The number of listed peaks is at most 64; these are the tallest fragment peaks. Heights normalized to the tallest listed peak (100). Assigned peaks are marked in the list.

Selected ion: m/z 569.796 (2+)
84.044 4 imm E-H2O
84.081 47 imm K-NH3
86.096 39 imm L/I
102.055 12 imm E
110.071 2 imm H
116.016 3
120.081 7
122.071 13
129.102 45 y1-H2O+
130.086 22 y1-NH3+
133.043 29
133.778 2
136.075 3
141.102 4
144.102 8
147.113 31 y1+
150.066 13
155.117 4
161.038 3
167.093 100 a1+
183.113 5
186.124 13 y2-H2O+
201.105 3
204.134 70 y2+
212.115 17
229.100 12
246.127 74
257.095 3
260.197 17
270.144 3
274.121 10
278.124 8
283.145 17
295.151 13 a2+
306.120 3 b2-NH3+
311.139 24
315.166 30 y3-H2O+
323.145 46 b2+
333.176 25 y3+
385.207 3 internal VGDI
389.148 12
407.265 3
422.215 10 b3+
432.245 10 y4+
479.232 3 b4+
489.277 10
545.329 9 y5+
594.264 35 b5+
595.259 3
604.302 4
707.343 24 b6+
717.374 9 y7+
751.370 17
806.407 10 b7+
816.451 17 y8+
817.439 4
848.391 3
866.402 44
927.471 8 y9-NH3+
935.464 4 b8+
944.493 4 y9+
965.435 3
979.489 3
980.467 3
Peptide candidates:
1. H[Carbamidomethyl]QVGDIVEGK	0.45
2. [Carbamidomethyl]-HQVGDIVEGK	0.45
Too few site-determining ions to place the modification firmly.

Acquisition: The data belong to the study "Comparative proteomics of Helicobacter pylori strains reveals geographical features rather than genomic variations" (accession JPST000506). Enzyme: trypsin.